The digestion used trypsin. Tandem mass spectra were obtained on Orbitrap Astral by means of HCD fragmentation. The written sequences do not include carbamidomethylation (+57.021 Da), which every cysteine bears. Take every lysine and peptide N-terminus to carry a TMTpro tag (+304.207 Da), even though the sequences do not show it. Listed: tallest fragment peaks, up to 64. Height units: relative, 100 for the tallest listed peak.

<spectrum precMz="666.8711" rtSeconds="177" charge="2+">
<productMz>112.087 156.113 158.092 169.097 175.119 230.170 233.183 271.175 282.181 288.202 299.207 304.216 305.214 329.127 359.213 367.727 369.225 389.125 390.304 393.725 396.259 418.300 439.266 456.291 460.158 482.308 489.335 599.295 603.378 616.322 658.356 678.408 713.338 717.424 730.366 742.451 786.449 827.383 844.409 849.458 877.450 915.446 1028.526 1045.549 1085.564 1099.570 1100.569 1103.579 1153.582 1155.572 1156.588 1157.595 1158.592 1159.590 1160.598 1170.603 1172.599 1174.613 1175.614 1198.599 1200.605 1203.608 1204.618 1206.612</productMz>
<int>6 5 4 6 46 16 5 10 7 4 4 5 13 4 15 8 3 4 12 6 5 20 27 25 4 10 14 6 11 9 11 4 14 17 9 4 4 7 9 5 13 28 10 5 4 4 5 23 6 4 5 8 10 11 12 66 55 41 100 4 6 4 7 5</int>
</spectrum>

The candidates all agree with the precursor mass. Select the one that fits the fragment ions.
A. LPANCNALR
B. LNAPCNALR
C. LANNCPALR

Pick C, LANNCPALR. Compare the matched b and y ions: 5 for A, 7 for B and 13 for C.

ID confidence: 0.99
Labelled peaks:
175.119	y1
915.446	y8
439.266	y4-17
456.291	y4
418.300	b1
717.424	b4
489.335	b2
713.338	y6-17
305.214	intact tag
877.450	b5
390.304	a1
658.356	p-17^2+
603.378	b3
271.175	y2-17
844.409	y7
616.322	y5
730.366	y6
282.181	internal-PAL
827.383	y7-17
599.295	y5-17
112.087	immonium R-17
1045.549	b7
849.458	a5
158.092	y1-17
288.202	y2
329.127	internal-CPA
460.158	internal-ANNC
389.125	internal-NNC